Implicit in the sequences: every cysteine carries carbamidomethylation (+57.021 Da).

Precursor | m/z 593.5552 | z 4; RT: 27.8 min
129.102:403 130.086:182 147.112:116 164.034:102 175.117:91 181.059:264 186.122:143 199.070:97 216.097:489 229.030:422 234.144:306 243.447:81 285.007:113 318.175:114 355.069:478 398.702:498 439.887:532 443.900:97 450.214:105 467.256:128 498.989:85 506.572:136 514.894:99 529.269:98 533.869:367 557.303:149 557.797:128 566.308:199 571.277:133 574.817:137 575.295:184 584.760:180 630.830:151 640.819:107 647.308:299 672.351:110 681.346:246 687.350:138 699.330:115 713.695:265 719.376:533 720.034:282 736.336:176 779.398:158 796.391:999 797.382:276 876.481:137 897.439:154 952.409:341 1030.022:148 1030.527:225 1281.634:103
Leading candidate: SQPPGTGKPIQGPTQTPQTDHAK
Match confidence: highly likely
Formula: C101H163N31O35 | Calculated mass: 2370.1928 Da | Intensity explained: 39% | Backbone bonds with an ion: 9 of 22 | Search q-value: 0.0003 | Source protein: Protein piccolo (PCLO, Q9Y6V0) | Protein positions: 249-271 | Species: Homo sapiens | Precursor neutral mass: 2370.192 Da
Ion assignments: y1-H2O 129.102; y1-NH3 130.086; y1 147.112; b2-NH3 199.070; b2 216.097; y7(2+) 398.702; y5 571.277; b12(2+) 574.817; y12(2+) 640.819; y6 699.330; y21(3+) 719.376; b16-H2O(2+) 779.398; y7 796.391; y8 897.439; y20(2+) 1030.022; y20(2+) M+1 1030.527

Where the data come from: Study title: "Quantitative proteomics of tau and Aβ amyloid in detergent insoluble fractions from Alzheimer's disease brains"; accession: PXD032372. organism=Homo sapiens. The sample: material: frontal cortex; clinical group: Alzheimer's disease. The peptides come from proteins digested with trypsin. How were the spectra acquired? On Orbitrap Eclipse, using HCD.